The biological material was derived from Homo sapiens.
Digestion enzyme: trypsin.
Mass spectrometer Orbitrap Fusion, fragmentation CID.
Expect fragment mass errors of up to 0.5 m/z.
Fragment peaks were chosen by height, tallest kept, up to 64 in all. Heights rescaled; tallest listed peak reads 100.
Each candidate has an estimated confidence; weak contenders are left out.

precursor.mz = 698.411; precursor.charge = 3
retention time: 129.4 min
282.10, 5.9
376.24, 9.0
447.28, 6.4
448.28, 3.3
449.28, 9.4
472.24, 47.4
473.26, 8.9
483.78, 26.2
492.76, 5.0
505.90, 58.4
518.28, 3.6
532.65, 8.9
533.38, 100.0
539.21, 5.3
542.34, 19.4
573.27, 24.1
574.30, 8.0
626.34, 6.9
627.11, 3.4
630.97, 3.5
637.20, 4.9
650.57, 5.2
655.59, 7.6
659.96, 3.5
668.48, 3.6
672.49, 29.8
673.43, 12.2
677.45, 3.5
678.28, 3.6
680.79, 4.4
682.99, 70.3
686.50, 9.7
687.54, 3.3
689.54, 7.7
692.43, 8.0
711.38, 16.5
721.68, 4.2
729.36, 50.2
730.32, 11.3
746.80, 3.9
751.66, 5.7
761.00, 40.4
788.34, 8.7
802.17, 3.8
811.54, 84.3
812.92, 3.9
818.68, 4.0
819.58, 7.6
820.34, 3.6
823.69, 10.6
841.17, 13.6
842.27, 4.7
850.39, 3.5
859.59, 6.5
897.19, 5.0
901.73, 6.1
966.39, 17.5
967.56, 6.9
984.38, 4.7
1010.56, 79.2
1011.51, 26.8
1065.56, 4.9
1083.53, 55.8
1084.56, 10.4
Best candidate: [TMT6plex]-VTIEPAGSVPALGVTPTVR [confident]
Modifications: a TMT 6/10/11-plex tag on the N-terminus | Calculated mass: 2092.2095 Da | From protein: Basement membrane-specific heparan sulfate proteoglycan core protein (HSPG2, P98160) | Residues: 2422-2440 | Order not shown by the fragments: V1-V9, P10-A11, G13-V14, P16-R19
Ion assignments: 472.24 (y4), 473.26 (y4 isotope), 505.90 (y10++), 533.38 (b9-H2O++), 542.34 (b9++), 573.27 (y5), 574.30 (y5 isotope), 626.34 (b11++), 672.49 (y6 or b4), 682.99 (b12++), 729.36 (y7), 730.32 (y7 isotope), 761.00 (b14++), 811.54 (b15++), 1010.56 (y10), 1011.51 (y10 isotope), 1065.56 (b9-H2O), 1083.53 (b9), 1084.56 (b9 isotope)